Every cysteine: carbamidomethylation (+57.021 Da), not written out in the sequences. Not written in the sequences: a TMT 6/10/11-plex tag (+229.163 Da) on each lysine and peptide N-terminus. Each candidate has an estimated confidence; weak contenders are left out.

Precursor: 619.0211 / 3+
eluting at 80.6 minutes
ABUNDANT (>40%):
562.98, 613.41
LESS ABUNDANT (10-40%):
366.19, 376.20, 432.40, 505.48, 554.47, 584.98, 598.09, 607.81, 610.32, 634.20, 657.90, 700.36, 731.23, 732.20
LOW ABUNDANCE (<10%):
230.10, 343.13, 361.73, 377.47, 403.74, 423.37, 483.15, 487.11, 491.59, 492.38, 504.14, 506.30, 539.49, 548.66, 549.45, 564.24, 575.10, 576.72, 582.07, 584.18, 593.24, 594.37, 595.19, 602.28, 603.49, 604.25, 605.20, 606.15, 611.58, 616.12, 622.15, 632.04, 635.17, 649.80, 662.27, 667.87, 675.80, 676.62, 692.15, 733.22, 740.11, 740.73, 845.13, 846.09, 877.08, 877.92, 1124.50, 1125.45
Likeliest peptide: ILHVNGFNPEEK
Chance of being right: 0.99
Could also be: none found
Calculated monoisotopic mass: 1854.0405 Da | Share of listed intensity explained: 45% | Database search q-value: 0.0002 | Protein's organism: Mus musculus | Measured neutral mass: 1854.041 Da | Stretches of unproven order: V4-G6
Annotated peaks: y(1) +K = 376.20; y(3) +EE = 634.20; y(4) +P = 731.23; y(4)^2 = 366.19; y(5) +N = 845.13; y(10)^2 = 700.36; b(1) +I = 343.13; b(3) +LH = 593.24; b(6)^2 +VNG = 432.40; b(8) +FN = 1124.50; b(8)^2 = 562.98; b(10)^2 +PE = 675.80; y(3)+i = 635.17; y(4)+i = 732.20; y(5)+i = 846.09; b(8)+i = 1125.45

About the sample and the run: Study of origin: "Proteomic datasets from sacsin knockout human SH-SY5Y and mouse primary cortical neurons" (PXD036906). In terms of species, the sample is from Mus musculus. Proteins were cut into peptides with trypsin. For these spectra the fragmentation method was CID. Low-resolution MS/MS; allow 0.5 m/z on fragment masses.